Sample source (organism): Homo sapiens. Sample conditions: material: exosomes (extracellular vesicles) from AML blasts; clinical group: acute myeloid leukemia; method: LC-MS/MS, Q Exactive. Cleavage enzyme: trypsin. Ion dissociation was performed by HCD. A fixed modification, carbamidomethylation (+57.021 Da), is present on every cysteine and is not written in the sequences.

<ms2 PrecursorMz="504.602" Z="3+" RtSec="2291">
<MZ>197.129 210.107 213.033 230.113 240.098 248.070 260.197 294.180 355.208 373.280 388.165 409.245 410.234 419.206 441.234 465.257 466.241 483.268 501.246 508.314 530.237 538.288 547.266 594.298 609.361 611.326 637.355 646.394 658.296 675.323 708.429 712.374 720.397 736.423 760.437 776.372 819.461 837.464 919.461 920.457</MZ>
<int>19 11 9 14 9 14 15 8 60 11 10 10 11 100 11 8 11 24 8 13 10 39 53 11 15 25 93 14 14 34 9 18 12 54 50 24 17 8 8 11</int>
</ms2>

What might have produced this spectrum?
VPPTLEVTQQPM[Oxidation]R [98%]

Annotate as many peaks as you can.
* 197.129 = b2
* 210.107 = y3^2
* 230.113 = internal TQ
* 294.180 = b3
* 355.208 = y3-CH4SO
* 409.245 = internal PPTL
* 419.206 = y3
* 441.234 = internal PTLE
* 483.268 = y4-CH4SO
* 508.314 = b5
* 530.237 = y4-NH3
* 538.288 = internal PPTLE
* 547.266 = y4
* 609.361 = a6
* 611.326 = y5-CH4SO
* 637.355 = b6
* 658.296 = y5-NH3
* 675.323 = y5
* 708.429 = a7
* 712.374 = y6-CH4SO
* 736.423 = b7
* 776.372 = y6
* 819.461 = b8-H2O
* 837.464 = b8

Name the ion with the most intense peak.
The ion at m/z 419.206 is y3, corresponding to the last 3 residues (PMR), charge 1+.

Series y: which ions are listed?
y3, y4, y5 and y6.

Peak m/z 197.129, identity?
The ion observed at m/z 197.129 is b2. It represents the first 2 residues (VP), charge 1+.